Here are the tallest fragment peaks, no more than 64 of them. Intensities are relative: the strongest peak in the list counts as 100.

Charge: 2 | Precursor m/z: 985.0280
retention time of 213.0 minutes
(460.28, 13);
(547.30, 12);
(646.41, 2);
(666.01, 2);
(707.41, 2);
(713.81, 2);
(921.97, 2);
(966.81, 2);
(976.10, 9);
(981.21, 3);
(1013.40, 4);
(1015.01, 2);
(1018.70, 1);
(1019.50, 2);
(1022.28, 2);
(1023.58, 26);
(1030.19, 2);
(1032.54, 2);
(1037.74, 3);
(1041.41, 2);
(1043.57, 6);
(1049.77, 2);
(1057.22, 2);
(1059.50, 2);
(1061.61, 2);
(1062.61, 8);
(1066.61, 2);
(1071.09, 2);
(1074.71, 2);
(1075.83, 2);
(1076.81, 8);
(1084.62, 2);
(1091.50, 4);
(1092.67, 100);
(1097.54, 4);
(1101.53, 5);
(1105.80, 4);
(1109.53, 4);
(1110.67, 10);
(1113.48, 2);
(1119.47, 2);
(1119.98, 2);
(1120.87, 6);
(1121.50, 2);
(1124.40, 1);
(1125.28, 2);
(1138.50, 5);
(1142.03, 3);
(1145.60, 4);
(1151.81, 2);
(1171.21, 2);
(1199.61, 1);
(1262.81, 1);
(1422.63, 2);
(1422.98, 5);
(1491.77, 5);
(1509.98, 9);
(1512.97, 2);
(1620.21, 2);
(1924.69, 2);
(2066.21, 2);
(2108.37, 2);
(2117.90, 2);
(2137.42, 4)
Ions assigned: y4 (460.28); y5 (547.30); y6 (646.41); p-H2O^2+ (976.10); y10-NH3 (1075.83); y10 (1092.67); b13 (1422.98); b14-H2O (1491.77); b14 (1509.98)
Candidate: LTDVFMAVFDAIVSPESK (confidence 90%)
Modified residues: none
Chemical formula: C90H141N19O28S
Theoretical neutral mass: 1967.9914 Da
Error: +25.4 ppm
Bonds covered: 4 of 17
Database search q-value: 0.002
Protein: CBS domain-containing protein (dnm_014110, A0A975BH42)
Position in protein: 170-187
Protein's organism: Desulfonema magnum
Order not fixed by the main ion series: L1-V8, F9-I12, P15-K18

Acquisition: The origin of the sample is Desulfonema magnum str. Montpellier. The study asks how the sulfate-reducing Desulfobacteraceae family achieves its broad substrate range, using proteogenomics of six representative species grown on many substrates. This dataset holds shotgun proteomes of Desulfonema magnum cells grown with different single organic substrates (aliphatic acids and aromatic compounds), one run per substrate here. Conditions of this sample: material: cells; medium: phenylacetate; extract: whole-cell lysate, in-solution tryptic digest (shotgun). Digestion protease: trypsin. The mass spectrometer used for acquisition was Bruker Daltonics amaZon series. MS2 resolution: low (0.5 m/z tolerance).